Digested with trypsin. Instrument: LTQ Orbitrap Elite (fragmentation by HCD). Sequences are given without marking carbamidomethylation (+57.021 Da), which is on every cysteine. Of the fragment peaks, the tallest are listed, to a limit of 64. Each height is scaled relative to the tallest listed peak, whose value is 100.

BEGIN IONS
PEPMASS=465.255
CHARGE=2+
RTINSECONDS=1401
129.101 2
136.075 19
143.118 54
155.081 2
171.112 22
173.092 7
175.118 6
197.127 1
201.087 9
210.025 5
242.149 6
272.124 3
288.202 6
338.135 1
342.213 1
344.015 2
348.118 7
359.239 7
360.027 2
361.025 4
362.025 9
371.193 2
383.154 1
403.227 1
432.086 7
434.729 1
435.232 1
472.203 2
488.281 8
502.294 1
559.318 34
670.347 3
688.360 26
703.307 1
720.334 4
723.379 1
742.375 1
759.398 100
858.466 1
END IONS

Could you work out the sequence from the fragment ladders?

The precursor has m/z 465.255 and charge 2+, which gives a neutral mass of 928.495 Da.

y-ion series, C-terminus onward, starting at 19.018 (water plus a proton):
y1 175.118: +156.100 = R
y2 288.202: +113.084 = L/I
y3 359.239: +71.037 = A
y4 488.281: +129.042 = E
y5 559.318: +71.037 = A
y6 688.360: +129.042 = E
y7 759.398: +71.038 = A
y8 858.466: +99.068 = V
The whole peptide (MH+) lies 71.04 above the last y ion, matching A

The b series goes from the N-terminus, and its starting value is a proton (1.007):
b2 171.112: +170.105 = maybe A + V, or G + L/I; order not shown
b3 242.149: +71.037 = A
b4 371.193: +129.044 = E

The assignment is AVAEAEAIR, and calculation gives its mass as 928.498 Da. These steps cannot tell L from I.

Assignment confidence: 0.99
Peak identities:
y7: 759.398
a2: 143.118
y5: 559.318
y6: 688.360
b2: 171.112
int. AE: 201.087
y4: 488.281
y3: 359.239
int. AE-CO: 173.092
y1: 175.118
y2: 288.202
b3: 242.149
y6-H2O: 670.347
int. AEA: 272.124
b4: 371.193
y7-NH3: 742.375
y8: 858.466
y3-NH3: 342.213